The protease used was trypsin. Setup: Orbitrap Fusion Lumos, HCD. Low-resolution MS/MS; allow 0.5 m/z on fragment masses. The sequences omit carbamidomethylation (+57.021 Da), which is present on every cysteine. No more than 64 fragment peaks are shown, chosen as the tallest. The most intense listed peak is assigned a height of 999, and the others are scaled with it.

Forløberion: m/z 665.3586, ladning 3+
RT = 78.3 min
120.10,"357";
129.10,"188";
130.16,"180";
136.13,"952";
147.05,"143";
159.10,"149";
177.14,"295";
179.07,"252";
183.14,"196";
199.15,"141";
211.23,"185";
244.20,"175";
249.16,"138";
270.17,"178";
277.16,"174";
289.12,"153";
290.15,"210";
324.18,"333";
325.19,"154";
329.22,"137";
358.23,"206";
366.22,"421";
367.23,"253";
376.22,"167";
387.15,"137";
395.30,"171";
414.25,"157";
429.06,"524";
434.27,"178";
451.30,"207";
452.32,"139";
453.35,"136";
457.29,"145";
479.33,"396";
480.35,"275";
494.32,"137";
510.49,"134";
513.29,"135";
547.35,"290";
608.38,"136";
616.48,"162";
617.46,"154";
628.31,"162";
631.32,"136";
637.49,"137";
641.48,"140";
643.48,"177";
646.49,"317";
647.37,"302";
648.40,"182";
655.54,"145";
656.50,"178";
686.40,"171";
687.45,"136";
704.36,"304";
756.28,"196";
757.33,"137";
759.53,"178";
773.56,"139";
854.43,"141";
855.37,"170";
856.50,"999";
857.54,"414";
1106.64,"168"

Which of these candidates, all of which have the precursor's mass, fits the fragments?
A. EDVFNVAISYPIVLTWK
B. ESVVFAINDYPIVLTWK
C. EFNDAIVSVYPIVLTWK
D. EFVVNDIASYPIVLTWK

D; EFVVNDIASYPIVLTWK.

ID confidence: confident, 99%
Peaks accounted for: imm. F 120.10; y1-H2O 129.10; imm. Y 136.13; y1 147.05; imm. W 159.10; a2 249.16; b2 277.16; y5++ 324.18; b3-H2O 358.23; b3 376.22; y7++ 429.06; y3 434.27; b4-H2O 457.29; b9-H2O++ 479.33; y8++ 510.49; y4 547.35; y5-H2O 628.31; y5 646.49; b6-H2O 686.40; b6 704.36; y6 759.53; y7 856.50; y7 iso1 857.54; y9 1106.64